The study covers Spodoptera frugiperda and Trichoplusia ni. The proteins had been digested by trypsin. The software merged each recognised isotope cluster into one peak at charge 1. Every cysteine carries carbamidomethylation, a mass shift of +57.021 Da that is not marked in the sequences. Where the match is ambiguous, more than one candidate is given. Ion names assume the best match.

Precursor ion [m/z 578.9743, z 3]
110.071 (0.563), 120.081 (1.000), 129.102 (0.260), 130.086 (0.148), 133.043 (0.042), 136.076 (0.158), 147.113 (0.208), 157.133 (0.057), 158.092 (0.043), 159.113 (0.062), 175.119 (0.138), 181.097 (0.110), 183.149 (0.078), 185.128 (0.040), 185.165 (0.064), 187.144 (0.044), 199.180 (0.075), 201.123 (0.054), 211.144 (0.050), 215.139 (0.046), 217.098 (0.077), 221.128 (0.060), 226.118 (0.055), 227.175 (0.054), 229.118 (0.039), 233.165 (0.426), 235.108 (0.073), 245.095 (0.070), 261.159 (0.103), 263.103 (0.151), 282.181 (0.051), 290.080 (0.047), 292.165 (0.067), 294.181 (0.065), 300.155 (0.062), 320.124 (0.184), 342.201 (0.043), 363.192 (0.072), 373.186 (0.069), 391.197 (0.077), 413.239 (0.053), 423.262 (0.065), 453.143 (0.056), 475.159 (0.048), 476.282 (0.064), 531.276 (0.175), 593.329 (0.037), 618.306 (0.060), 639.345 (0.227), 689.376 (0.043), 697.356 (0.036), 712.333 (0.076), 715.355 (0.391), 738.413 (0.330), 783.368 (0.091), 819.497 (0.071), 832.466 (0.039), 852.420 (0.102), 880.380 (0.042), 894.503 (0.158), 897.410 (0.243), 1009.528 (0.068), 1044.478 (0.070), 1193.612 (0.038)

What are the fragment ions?
y1+ +K 147.113, y5+ 531.276, y6+ +S 618.306, y7+ +P 715.355, y8+ +H 852.420, y11+ +DLL 1193.612, y13++ +AI 689.376, b2+ +M[Oxidation]P 245.095, y1-H2O+ 129.102, y1-NH3+ 130.086, y7-H2O+ 697.356, b2-CH4SO+ 181.097, b3-CH4SO+ 294.181, b6-CH4SO+ 593.329, b8-CH4SO+ 819.497, a2+ 217.098, int. PLA 282.181, int. AID 300.155, int. IDL 342.201, int. LAID 413.239, H immonium 110.071

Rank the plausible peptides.
#1 M[Oxidation]PLAIDLLHPSPASEK (confidence 99%)

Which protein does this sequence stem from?
40S ribosomal protein S27 (LOC118278112, Q962Q3, Spodoptera frugiperda), residues 1 to 16.

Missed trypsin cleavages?
None present.